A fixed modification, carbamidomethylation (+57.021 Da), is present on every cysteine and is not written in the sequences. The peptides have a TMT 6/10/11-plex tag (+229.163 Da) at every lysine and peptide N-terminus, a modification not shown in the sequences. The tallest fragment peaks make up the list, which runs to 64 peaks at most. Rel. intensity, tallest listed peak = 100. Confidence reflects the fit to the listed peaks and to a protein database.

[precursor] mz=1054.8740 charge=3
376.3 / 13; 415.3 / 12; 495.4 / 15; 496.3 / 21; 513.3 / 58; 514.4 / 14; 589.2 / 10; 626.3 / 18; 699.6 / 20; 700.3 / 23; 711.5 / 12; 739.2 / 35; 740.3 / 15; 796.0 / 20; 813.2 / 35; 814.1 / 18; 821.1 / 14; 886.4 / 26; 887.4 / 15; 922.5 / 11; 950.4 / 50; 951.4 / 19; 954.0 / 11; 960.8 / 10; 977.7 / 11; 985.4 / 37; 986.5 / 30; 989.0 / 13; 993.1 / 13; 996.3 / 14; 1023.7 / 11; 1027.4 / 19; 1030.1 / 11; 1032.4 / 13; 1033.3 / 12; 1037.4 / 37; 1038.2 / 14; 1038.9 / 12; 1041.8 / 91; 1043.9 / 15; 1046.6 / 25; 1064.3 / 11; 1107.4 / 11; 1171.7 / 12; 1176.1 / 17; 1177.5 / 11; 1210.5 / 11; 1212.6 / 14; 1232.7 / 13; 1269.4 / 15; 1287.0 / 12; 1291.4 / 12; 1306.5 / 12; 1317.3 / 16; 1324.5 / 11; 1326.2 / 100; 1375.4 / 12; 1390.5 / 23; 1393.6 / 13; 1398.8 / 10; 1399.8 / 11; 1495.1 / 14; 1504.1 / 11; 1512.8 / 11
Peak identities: [(513.3, "y4"), (813.2, "y7"), (950.4, "y8"), (1177.5, "y10"), (1306.5, "y11"), (1393.6, "y12"), (996.3, "y17²⁺"), (1212.6, "y21²⁺"), (1269.4, "y22²⁺"), (1326.2, "y23²⁺"), (415.3, "b2"), (626.3, "b4"), (739.2, "b5"), (886.4, "b6"), (985.4, "b7"), (1171.7, "b9"), (1398.8, "b11"), (821.1, "b13²⁺"), (1107.4, "b18²⁺"), (1232.7, "b20²⁺"), (1495.1, "b25²⁺"), (1046.6, "y9-NH3"), (1041.8, "b17-H2O²⁺"), (589.2, "y15³⁺ or y10²⁺"), (514.4, "y4 M+1"), (740.3, "b5 M+1"), (814.1, "y7 M+1"), (887.4, "b6 M+1"), (951.4, "y8 M+1"), (1399.8, "b11 M+1")]
Sequence: ANPNIFVGENILEESENLHNADQPLR
How sure: 99%
Mods: only the fixed ones
Molecular formula: C134[13C]4H217N38[15N]O46
Mass error: +1.8 ppm
Bonds covered: 17 of 25
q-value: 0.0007
Observed mass: 3161.600 Da

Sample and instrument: The specimen is from Homo sapiens. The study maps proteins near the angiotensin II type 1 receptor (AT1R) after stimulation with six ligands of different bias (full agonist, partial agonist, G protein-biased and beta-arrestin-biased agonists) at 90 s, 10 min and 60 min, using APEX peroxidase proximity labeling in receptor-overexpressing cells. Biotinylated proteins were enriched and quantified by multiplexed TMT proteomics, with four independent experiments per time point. The protease used was trypsin. The peptide ions were fragmented by CID. MS2 resolution: low (0.5 m/z tolerance).